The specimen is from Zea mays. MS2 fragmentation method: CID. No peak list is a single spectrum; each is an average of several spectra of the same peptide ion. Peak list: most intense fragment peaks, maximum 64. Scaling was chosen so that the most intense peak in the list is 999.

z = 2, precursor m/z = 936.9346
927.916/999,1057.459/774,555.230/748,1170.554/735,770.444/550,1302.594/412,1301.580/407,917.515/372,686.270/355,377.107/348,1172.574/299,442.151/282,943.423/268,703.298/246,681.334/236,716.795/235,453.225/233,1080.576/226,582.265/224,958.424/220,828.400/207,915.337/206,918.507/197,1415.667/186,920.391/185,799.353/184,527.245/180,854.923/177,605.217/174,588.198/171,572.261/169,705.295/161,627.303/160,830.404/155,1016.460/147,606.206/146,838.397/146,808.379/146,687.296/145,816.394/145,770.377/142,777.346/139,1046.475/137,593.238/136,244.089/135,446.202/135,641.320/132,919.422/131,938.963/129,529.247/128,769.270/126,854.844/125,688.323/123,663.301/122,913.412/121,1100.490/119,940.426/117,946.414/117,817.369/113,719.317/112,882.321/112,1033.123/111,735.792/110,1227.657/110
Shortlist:
- QESNLMLNDFVEMFR - almost certain, 99%
Modified residues: none | Theoretical neutral mass: 1871.8546 Da | Matched intensity: 49% | Backbone bonds with an ion: 9 of 14
Peak assignments:
- 442.151: b4-NH3+
- 446.202: internal SNLM
- 453.225: y3+
- 529.247: y8++
- 555.230: b5-NH3+
- 572.261: b5+
- 582.265: y4+
- 681.334: y5+
- 686.270: b6-NH3+
- 703.298: b6+
- 799.353: b7-NH3+
- 808.379: y13++
- 816.394: b7+
- 828.400: y6+
- 913.412: b8-NH3+
- 927.916: parent-H2O++
- 943.423: y7+
- 1057.459: y8+
- 1170.554: y9+
- 1301.580: y10+
- 1302.594: y10+ isotope